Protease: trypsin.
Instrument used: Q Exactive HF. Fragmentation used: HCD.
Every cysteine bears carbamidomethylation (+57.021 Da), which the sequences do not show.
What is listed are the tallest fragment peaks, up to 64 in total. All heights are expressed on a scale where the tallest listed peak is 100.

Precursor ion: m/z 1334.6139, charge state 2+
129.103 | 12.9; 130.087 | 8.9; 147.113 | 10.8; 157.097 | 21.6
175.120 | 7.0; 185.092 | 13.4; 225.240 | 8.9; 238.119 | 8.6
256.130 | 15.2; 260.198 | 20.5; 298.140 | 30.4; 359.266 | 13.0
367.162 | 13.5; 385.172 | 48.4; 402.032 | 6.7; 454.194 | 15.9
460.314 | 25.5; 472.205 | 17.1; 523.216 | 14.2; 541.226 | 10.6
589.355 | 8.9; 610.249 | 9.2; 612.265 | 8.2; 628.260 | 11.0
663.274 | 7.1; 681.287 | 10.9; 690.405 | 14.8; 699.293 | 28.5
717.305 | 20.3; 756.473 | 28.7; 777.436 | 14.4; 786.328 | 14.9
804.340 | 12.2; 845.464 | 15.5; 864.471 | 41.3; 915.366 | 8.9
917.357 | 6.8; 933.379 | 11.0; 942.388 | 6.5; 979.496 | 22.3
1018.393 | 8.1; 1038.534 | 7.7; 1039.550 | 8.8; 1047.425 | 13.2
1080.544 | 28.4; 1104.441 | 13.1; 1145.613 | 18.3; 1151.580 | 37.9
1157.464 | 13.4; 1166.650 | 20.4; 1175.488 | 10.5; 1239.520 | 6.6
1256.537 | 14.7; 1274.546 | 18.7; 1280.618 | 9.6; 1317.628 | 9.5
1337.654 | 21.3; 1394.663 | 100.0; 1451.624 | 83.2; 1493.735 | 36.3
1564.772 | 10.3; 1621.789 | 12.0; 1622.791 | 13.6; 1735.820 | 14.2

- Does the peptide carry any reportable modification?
  No, none.

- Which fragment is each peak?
  129.103,y1-H2O
130.087,y1-NH3
147.113,y1
157.097,a2
185.092,b2
238.119,b3-H2O
256.130,b3
260.198,y2
298.140,int(PAE)
359.266,y3
367.162,b4-H2O
385.172,b4
454.194,b5-H2O
460.314,y4
472.205,b5
541.226,b6-H2O
589.355,y5
628.260,b7-H2O
690.405,y6
699.293,b8-H2O
717.305,b8
777.436,y7
786.328,b9-H2O
804.340,b9
864.471,y8
915.366,b10-H2O
933.379,b10
979.496,y9
1047.425,b11
1080.544,y10
1104.441,b12
1151.580,y11
1157.464,b13-H2O
1175.488,b13
1256.537,b14-H2O
1274.546,b14
1280.618,y12
1337.654,y13
1394.663,y14
1493.735,y15
1564.772,y16
1621.789,y17
1622.791,y17 iso1

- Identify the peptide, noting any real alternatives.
  SPAESSSASENGAVGGEATDSSTETVIK (90%)